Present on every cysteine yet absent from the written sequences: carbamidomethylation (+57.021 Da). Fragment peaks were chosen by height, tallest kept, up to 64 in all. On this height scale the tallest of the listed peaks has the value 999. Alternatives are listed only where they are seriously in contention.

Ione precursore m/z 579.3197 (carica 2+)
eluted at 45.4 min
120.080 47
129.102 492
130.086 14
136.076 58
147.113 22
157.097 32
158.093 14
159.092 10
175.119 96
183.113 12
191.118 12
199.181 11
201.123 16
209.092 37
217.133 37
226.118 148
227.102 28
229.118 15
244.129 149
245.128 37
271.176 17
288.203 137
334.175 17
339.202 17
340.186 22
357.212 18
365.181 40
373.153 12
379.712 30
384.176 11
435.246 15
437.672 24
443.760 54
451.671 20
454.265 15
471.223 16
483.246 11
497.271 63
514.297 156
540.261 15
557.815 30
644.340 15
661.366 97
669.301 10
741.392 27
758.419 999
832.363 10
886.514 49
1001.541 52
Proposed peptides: {"(+43.01)-LDKPFPELR": "99%"}
Modified residues: carbamylation on the N-terminus; Intensity explained: 83%; Bond coverage: 8 of 8; Protein's organism: Homo sapiens; Order not shown by the fragments: none
Interpreted peaks: {"120.08": "imm(F)", "129.10": "a1", "157.10": "b1", "158.09": "y1-NH3", "175.12": "y1", "209.09": "internal PE-H2O", "217.13": "internal PF-CO", "227.10": "internal PE", "244.13": "a2", "245.13": "internal PF", "271.18": "y2-NH3", "288.20": "y2", "340.19": "internal PEL", "379.71": "y6 2+", "435.25": "y7-NH3 2+", "443.76": "y7 2+", "471.22": "internal PFPE", "497.27": "b4", "514.30": "y4", "644.34": "b5", "661.37": "y5", "741.39": "b6", "758.42": "y6", "886.51": "y7", "1001.54": "y8"}

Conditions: The biological material was derived from Homo sapiens. The sample: clinical group: histologically normal; time: fetal; material: testis; extract: basic reversed-phase peptide fractionation; method: basic reversed-phase fractionation, LTQ Orbitrap Elite; fraction: 05. Protease: trypsin. These are HCD spectra.